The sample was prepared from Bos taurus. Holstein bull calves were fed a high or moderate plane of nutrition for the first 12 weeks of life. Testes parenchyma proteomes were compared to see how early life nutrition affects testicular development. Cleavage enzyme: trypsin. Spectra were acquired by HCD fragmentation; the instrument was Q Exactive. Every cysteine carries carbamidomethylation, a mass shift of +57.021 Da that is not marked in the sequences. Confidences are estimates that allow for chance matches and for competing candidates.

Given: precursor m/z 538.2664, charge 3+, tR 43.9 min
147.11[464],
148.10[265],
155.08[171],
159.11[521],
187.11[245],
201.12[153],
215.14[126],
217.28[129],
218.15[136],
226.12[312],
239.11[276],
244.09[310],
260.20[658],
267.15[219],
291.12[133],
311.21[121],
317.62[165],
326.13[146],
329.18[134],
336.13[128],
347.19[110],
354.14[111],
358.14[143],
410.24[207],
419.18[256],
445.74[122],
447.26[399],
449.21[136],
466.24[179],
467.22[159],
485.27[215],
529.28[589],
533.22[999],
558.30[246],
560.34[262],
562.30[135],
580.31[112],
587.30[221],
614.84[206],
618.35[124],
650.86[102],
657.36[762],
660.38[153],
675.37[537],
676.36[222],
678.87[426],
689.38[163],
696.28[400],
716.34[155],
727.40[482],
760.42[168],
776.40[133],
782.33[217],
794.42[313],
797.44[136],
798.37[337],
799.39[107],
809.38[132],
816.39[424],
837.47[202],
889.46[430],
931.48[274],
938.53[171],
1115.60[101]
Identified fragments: 147.11 -> y1 | 201.12 -> y2-NH3 | 218.15 -> y2 | 329.18 -> y3-NH3 | 336.13 -> b3-H2O | 354.14 -> b3 | 447.26 -> y4 | 449.21 -> b4-H2O | 466.24 -> y12 3+ | 467.22 -> b4 | 560.34 -> y5 | 562.30 -> b5-H2O | 580.31 -> b5 | 657.36 -> y6-H2O | 675.37 -> y6 | 809.38 -> b7
Assignment: ESHLLNDEDLTQAK
Estimated confidence: 99%
Molecular formula: C67H109N19O27
Monoisotopic mass: 1611.7740 Da
Order not fixed by the main ion series: E1-S2, N6-D7, T11-Q12